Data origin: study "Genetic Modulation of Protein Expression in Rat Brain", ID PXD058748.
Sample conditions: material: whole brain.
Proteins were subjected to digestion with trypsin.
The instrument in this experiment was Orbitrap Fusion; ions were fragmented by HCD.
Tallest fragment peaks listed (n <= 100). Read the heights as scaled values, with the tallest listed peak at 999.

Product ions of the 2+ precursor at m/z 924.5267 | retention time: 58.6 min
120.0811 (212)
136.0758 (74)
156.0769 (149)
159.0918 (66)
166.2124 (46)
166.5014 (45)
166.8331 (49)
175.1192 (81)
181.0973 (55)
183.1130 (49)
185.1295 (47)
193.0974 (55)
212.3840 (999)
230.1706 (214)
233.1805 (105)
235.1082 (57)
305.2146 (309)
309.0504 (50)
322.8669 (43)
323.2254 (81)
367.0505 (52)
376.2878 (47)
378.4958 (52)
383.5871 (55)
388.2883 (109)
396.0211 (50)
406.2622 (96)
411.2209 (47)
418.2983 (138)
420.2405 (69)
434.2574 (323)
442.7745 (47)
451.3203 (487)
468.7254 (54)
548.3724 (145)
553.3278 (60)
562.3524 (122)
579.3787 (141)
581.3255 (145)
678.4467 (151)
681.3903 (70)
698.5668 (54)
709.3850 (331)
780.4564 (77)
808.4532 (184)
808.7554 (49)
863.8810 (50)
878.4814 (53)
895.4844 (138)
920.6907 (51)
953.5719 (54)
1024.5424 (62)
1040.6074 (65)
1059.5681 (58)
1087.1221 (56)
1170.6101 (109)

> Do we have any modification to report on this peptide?
Yes - a TMTpro tag on the N-terminus and a TMTpro tag on K10.

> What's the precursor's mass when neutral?
By the relation M = (m/z − 1.00728) × 2, M is 1847.039 Da.

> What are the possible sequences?
[TMTpro]-EFQVSFQVQK[TMTpro]
Chance of being right: 0.99

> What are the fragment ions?
451.3203 = y1+; 709.3850 = b3+; 434.2574 = b1+; 305.2146 = intact tag; 120.0811 = immonium F; 808.4532 = b4+; 678.4467 = y3+; 581.3255 = b2+; 579.3787 = y2+; 895.4844 = b5+; 562.3524 = y2-NH3+; 1170.6101 = b7+; 406.2622 = a1+; 780.4564 = a4+; 681.3903 = a3+; 1040.6074 = y6+; 1024.5424 = b6-H2O+; 553.3278 = a2+; 235.1082 = SF internal; 953.5719 = y5+

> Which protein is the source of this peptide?
Phosphoinositide phospholipase C (Plcl2, F1M324), residues 633 to 642.

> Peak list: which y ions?
y1, y2, y3, y5 and y6.

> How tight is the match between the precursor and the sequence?
Error in ppm: -2.7 (calculated m/z 924.5292).